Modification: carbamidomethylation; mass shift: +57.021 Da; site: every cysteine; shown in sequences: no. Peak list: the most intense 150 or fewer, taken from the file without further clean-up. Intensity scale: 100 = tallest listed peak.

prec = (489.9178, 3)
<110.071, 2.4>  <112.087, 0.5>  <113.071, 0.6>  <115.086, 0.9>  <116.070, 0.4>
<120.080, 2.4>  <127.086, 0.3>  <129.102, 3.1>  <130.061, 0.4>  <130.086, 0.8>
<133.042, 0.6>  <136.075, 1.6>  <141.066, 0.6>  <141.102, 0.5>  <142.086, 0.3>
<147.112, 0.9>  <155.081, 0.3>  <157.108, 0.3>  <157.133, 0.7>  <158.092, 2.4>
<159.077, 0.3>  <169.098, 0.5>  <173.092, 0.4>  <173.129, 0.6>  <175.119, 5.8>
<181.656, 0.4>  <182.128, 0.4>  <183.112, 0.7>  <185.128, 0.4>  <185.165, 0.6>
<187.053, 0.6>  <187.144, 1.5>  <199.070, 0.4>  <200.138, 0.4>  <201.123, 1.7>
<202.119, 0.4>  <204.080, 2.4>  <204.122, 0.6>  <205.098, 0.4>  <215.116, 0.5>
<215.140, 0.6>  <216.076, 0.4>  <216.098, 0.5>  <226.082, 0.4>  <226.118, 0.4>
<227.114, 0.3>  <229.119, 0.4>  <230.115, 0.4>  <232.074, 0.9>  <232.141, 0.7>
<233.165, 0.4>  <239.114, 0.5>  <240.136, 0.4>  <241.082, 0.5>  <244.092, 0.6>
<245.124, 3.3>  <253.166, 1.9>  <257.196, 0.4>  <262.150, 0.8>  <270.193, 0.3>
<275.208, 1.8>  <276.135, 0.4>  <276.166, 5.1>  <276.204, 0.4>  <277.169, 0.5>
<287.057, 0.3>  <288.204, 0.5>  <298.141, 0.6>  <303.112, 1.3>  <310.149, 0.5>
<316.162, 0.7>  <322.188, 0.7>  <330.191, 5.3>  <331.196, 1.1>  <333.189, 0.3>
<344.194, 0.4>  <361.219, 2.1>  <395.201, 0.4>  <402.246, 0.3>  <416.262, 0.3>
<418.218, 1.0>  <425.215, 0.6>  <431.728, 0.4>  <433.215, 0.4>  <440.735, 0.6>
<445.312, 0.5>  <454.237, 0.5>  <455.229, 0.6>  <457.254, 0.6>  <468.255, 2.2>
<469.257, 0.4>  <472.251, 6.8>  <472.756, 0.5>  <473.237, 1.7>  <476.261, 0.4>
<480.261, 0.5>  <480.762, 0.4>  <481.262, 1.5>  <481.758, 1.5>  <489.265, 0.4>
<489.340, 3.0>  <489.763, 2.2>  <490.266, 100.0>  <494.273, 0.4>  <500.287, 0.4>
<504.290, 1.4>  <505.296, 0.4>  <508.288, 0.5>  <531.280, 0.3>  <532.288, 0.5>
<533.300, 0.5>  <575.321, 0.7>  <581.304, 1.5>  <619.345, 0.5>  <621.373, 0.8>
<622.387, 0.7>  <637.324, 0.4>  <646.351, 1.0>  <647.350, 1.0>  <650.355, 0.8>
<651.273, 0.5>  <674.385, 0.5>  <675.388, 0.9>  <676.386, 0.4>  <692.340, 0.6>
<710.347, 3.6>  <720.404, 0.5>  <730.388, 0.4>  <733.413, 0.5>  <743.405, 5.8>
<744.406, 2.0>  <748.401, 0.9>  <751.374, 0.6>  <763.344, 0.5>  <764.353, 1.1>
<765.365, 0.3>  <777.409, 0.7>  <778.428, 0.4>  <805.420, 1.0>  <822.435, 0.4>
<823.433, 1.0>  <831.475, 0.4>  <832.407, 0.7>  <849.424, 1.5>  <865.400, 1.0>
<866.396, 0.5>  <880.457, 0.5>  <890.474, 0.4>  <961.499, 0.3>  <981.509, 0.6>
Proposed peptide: CAALATHPAALDTR (prob. 99%)
Modifications: only the fixed ones | Elemental formula: C61H102N20O20S | Error: +1.1 ppm | Explained intensity: 14% | Bond coverage: 8 of 13 | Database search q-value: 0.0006 | Protein match: Phenolphthiocerol/phthiocerol polyketide synthase subunit E (ppsE, P9WQE1) | Protein positions: 1197-1210 | Neutral mass: 1466.732 Da
Peak identities:
y_1 175.119
y_2 276.166
y_6 646.351
y_7 743.405
y_8 880.457
y_8^2+ 440.735
y_9 981.509
b_2 232.074
b_3 303.112
y_1-H2O 157.108
y_1-NH3 158.092
y_8-H2O^2+ 431.728
a_1 133.042
a_2 204.080
internal-PAA 240.136
internal-ATH 310.149
immonium H 110.071
immonium R-NH3 112.087
y_2 isotope 277.169
y_7 isotope 744.406
Looks chimeric with: LRETFTGR, charge 2, m/z 490.27; its peaks: y_2 232.141, b_2 270.193, y_3 333.189, y_5 581.304, b_5 647.350, y_6 710.347, b_6 748.401, b_7 805.420

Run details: The sample comes from Mycobacterium tuberculosis H37Rv. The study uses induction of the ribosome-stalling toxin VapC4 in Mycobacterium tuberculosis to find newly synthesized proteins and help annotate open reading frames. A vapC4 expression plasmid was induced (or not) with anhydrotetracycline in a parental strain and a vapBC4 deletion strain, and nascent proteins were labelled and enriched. The peptides result from digestion with trypsin. Acquisition instrument: Orbitrap Eclipse.